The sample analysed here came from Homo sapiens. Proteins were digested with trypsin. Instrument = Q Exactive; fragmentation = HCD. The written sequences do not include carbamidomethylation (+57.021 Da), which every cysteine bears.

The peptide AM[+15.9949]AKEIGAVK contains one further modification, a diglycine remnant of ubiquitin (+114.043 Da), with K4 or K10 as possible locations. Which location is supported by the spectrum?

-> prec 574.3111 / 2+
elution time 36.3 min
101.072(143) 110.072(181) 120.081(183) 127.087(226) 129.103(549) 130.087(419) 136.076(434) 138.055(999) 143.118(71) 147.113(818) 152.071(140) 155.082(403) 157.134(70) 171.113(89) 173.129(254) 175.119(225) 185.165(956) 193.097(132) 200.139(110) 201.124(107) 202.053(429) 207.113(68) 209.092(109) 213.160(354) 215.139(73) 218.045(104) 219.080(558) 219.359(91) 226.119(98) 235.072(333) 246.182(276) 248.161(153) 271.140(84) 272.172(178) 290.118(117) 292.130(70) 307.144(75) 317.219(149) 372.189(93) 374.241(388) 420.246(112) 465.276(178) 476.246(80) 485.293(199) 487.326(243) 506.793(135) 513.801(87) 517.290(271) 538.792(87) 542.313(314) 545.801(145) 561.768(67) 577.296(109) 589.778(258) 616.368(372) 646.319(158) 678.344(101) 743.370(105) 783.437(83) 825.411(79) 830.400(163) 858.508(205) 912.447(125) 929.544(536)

Evidence: y1 at 147.113, y4 at 374.241 and y6 at 616.368. Fits K4. Does not fit K10. Result: site K4, AM[+15.9949]AK[+114.0429]EIGAVK.

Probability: 0.99
Assignments:
- 147.113: y1
- 246.182: y2
- 317.219: y3
- 374.241: y4
- 487.326: y5
- 616.368: y6
- 858.508: y7
- 929.544: y8
- 465.276: y8^2
- 538.792: y9^2
- 219.080: b2
- 290.118: b3
- 129.103: y1-18
- 130.087: y1-17
- 506.793: y9-64^2
- 155.082: b2-64
- 226.119: b3-64
- 542.313: p-64^2